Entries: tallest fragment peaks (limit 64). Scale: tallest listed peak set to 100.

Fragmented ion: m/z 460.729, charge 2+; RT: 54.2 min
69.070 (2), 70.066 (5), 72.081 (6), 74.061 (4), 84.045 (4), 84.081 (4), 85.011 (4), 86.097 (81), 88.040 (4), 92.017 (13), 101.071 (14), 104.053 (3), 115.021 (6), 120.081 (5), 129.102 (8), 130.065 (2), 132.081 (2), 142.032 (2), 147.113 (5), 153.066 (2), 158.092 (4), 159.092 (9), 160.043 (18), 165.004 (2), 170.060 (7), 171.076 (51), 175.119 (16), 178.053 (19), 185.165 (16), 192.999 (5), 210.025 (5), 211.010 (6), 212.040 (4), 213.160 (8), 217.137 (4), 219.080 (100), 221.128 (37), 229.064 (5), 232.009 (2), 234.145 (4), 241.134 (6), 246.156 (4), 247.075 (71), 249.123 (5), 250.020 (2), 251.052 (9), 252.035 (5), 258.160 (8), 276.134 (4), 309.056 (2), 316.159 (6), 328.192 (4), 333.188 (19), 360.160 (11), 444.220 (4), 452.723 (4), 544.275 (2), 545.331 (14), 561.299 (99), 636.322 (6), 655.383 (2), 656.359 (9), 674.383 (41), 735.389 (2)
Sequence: DMIVESAR
Estimated probability: 0.95
Calculated mass: 919.4433 Da | Explained intensity: 60% | Species: Pseudomonas aeruginosa
What each peak is: {"175.119": "y1 +R", "246.156": "y2 +A", "333.188": "y3 +S", "561.299": "y5 +VE", "674.383": "y6 +I", "247.075": "b2 +DM", "360.160": "b3 +I", "158.092": "y1-NH3", "316.159": "y3-NH3", "444.220": "y4-H2O", "544.275": "y5-NH3", "229.064": "b2-H2O", "88.040": "a1", "219.080": "a2", "185.165": "int IV-CO", "213.160": "int IV", "72.081": "imm. V", "84.045": "imm. E-H2O", "86.097": "imm. L/I", "104.053": "imm. M"}

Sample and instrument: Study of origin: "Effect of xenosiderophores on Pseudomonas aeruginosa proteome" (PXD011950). Origin (species): Pseudomonas aeruginosa PAO1. Recorded for this sample: strain: PAO1; material: cell lysate; medium: iron-starvation medium. Digest: trypsin. MS/MS acquired on Q Exactive.